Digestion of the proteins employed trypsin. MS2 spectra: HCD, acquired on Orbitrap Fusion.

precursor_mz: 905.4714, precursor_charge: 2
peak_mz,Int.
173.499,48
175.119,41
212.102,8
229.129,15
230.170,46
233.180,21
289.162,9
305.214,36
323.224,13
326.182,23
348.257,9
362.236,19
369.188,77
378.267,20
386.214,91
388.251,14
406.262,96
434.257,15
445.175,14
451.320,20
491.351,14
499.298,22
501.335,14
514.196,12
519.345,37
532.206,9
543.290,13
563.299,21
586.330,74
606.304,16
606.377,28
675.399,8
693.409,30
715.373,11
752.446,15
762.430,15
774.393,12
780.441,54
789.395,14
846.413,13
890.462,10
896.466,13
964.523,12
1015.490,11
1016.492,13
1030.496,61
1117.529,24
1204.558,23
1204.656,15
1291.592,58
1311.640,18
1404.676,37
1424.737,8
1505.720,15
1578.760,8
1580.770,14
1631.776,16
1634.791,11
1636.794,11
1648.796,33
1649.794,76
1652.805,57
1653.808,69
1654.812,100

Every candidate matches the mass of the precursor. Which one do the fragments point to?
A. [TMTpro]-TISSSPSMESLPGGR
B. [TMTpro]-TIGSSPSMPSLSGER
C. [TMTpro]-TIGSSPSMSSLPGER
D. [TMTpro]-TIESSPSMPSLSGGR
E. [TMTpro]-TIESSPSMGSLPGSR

A: [TMTpro]-TISSSPSMESLPGGR. For the b and y ions, the match counts are 19 for A, 5 for B, 5 for C, 6 for D and 5 for E.

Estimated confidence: 99%
Fragment matches: 406.262 b1, 386.214 y4, 369.188 y4-NH3, 586.330 y6, 1030.496 y10, 1291.592 y13, 780.441 b5, 175.119 y1, 519.345 b2, 1404.676 y14, 305.214 cleaved tag, 693.409 b4, 606.377 b3, 1117.529 y11, 1204.558 y12, 499.298 y5, 378.267 a1, 1311.640 b10, 752.446 a5, 762.430 b5-H2O, 445.175 PSME internal, 501.335 b2-H2O, 491.351 a2, 846.413 y8, 896.466 prec-H2O 2+, 964.523 b7, 715.373 y7, 289.162 y3, 532.206 PSMES internal, 212.102 PGG internal, 675.399 b4-H2O